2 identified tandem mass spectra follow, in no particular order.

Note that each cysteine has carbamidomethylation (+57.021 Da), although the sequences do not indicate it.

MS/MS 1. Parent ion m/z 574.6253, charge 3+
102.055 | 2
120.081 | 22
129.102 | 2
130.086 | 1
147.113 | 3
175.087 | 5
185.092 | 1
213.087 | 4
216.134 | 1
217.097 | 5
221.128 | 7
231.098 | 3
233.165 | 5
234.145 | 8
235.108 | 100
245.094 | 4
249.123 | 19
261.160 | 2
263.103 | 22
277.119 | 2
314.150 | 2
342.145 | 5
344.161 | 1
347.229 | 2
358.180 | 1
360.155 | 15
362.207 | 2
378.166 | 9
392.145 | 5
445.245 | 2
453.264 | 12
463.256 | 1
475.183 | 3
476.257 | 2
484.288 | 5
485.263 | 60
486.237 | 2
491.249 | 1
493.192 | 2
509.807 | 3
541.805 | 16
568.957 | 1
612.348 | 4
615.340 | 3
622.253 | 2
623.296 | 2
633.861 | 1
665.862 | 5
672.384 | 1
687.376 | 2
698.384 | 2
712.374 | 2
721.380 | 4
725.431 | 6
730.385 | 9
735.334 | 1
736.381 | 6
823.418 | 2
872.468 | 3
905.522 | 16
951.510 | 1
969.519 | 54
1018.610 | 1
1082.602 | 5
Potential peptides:
- DFETFLPM(ox)LQHISK [confident]
Mass error: +2.7 ppm
Backbone bonds with an ion: 12 of 13
Ions assigned: [(102.055, "immonium E"), (120.081, "immonium F"), (129.102, "y1-H2O+"), (130.086, "y1-NH3+"), (147.113, "y1+"), (213.087, "internal ET-H2O"), (216.134, "y2-H2O+"), (221.128, "internal TF-CO"), (231.098, "internal ET"), (233.165, "internal FL-CO"), (234.145, "y2+"), (235.108, "a2+"), (245.094, "b2-H2O+"), (249.123, "internal TF"), (261.160, "internal FL"), (263.103, "b2+"), (277.119, "internal FE"), (347.229, "y3+"), (358.180, "internal LPM(ox)"), (360.155, "internal FET-H2O"), (362.207, "internal TFL"), (378.166, "internal FET"), (392.145, "b3+"), (453.264, "y8-CH4SO++"), (475.183, "b4-H2O+"), (476.257, "y8-H2O++"), (484.288, "y4+"), (485.263, "y8++"), (486.237, "internal PM(ox)LQ"), (491.249, "internal ETFL"), (493.192, "b4+"), (509.807, "y9-CH4SO++"), (541.805, "y9++"), (612.348, "y5+"), (615.340, "y10++"), (622.253, "b5-H2O+"), (623.296, "internal PM(ox)LQH"), (633.861, "y11-CH4SO++"), (665.862, "y11++"), (698.384, "y12-CH4SO++"), (721.380, "y12-H2O++"), (725.431, "y6+"), (730.385, "y12++"), (735.334, "b6-H2O+"), (736.381, "internal PM(ox)LQHI"), (872.468, "y7+"), (905.522, "y8-CH4SO+"), (951.510, "y8-H2O+"), (969.519, "y8+"), (1018.610, "y9-CH4SO+"), (1082.602, "y9+")]

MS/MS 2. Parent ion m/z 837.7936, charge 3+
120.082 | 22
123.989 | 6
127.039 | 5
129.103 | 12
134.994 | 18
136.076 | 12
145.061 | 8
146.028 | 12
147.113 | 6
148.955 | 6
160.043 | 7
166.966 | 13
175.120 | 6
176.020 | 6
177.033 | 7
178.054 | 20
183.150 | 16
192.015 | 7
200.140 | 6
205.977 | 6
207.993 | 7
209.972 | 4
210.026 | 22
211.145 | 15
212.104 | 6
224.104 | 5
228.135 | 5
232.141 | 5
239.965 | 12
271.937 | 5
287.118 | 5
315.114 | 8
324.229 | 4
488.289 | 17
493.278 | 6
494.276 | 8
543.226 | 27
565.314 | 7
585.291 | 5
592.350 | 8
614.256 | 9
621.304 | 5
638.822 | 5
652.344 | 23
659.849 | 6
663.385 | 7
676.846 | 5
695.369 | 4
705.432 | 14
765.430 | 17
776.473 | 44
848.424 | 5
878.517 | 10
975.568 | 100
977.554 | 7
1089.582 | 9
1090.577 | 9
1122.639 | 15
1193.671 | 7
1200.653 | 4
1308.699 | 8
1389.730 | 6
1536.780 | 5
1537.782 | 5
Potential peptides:
- LIHEVLAPGCLDAFPLLSAYVGR [confident]
Mass error: +9.3 ppm
Backbone bonds with an ion: 16 of 22
Ions assigned: [(120.082, "immonium F"), (136.076, "immonium Y"), (175.120, "y1+"), (183.150, "internal PL-CO"), (211.145, "internal PL"), (232.141, "y2+"), (315.114, "internal PGC"), (324.229, "internal PLL"), (488.289, "y9++"), (493.278, "b4+"), (494.276, "y4+"), (543.226, "internal PGCLD"), (565.314, "y5+"), (592.350, "b5+"), (652.344, "y6+"), (659.849, "b12++"), (695.369, "b13++"), (705.432, "b6+"), (765.430, "y7+"), (776.473, "b7+"), (878.517, "y8+"), (975.568, "y9+"), (1090.577, "b10+"), (1122.639, "y10+"), (1193.671, "y11+"), (1308.699, "y12+"), (1389.730, "b13+"), (1536.780, "b14+"), (1537.782, "b14+ isotope")]

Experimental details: The sample under study is from Homo sapiens. The experiment used HCD for fragmentation.